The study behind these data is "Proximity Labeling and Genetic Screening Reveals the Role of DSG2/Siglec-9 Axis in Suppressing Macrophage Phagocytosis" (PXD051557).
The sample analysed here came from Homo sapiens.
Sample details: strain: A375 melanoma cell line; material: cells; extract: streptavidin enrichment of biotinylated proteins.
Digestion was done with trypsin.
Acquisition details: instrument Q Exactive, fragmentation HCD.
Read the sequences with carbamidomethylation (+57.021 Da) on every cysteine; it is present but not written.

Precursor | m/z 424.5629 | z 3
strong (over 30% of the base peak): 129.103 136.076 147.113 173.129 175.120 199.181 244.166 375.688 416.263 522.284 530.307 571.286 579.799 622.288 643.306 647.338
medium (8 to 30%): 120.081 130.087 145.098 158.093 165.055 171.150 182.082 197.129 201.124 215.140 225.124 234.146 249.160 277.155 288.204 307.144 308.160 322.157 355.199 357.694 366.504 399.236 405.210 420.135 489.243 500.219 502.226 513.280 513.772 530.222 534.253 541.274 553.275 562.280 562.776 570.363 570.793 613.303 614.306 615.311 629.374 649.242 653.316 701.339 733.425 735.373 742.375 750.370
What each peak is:
m/z 175.120: y1
m/z 288.204: y2
m/z 416.263: y3
m/z 530.307: y4
m/z 629.374: y5
m/z 522.284: y8++
m/z 579.799: y9++
m/z 643.306: b5
m/z 322.157: b5++
m/z 742.375: b6
m/z 158.093: y1-NH3
m/z 399.236: y3-NH3
m/z 513.280: y4-NH3
m/z 513.772: y8-NH3++
m/z 570.793: y9-H2O++
m/z 571.286: y9-NH3++
m/z 201.124: a2
m/z 615.311: a5
m/z 530.222: int DREE
Matches:
1. IDREEVNQLR [99%]
PTMs: none
Chemical formula: C52H90N18O19
Calculated mass: 1270.6630 Da
Precursor mass error: +3.1 ppm
Share of listed intensity explained: 40%
Bonds covered: 7 of 9
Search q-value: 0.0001
Protein match: Protocadherin-7 (PCDH7, O60245)
Organism: Homo sapiens
Order not shown by the fragments: R3-E5